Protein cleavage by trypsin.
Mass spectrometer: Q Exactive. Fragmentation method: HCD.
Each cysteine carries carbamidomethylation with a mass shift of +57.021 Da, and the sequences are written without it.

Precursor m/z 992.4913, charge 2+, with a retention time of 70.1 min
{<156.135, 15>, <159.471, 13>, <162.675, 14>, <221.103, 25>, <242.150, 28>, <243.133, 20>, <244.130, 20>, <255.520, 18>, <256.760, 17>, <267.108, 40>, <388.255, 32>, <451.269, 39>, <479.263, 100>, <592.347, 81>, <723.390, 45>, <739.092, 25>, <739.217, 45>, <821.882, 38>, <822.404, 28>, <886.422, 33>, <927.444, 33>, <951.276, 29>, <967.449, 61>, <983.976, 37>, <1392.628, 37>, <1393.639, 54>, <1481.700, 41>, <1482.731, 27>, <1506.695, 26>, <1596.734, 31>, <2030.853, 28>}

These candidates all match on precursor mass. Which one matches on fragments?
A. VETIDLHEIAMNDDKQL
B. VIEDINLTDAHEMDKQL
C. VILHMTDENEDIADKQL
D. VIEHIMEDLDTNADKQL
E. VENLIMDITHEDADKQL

Option: D; peptide: VIEHIMEDLDTNADKQL.

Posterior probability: 99%
Interpreted peaks: 388.255 y3 +KQL; 1392.628 y12; 821.882 y14++ +HI; 886.422 y15++ +E; 479.263 b4; 592.347 b5 +I; 723.390 b6 +M; 967.449 b8 +ED; 1481.700 b13; 1596.734 b14 +D; 242.150 y2-H2O; 243.133 y2-NH3; 1393.639 b12-NH3; 451.269 a4; 983.976 p-NH3++; 244.130 internal-DK; 267.108 internal-EH